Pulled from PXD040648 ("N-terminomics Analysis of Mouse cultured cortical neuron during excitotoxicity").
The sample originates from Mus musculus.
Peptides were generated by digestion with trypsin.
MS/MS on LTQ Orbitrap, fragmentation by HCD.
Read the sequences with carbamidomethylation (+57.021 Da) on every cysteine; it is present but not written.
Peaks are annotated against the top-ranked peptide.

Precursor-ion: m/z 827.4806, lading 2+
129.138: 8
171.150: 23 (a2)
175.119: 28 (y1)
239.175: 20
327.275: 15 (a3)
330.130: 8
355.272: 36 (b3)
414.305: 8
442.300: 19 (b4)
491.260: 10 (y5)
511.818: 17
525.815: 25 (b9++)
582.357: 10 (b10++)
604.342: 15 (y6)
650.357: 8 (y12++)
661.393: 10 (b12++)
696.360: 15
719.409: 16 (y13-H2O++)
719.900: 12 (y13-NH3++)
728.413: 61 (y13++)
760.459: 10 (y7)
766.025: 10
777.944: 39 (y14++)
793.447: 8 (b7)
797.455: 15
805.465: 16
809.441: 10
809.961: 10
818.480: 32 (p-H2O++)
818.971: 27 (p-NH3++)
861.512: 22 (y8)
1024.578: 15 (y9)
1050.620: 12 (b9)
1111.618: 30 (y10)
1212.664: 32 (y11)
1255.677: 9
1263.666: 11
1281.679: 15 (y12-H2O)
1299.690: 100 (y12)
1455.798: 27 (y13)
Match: VVK[Dimethyl]STSYTK[Dimethyl]IASASR
Match confidence: 0.90
Mods: dimethylation on K3 and dimethylation on K9; Chemical formula: C73H128N20O23; Calculated monoisotopic mass: 1652.9461 Da; Share of listed intensity explained: 81%; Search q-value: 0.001; Source protein: Serine/threonine-protein kinase DCLK1 (Dclk1, Q9JLM8); Organism: Mus musculus; Order not shown by the fragments: A11-S12, A13-S14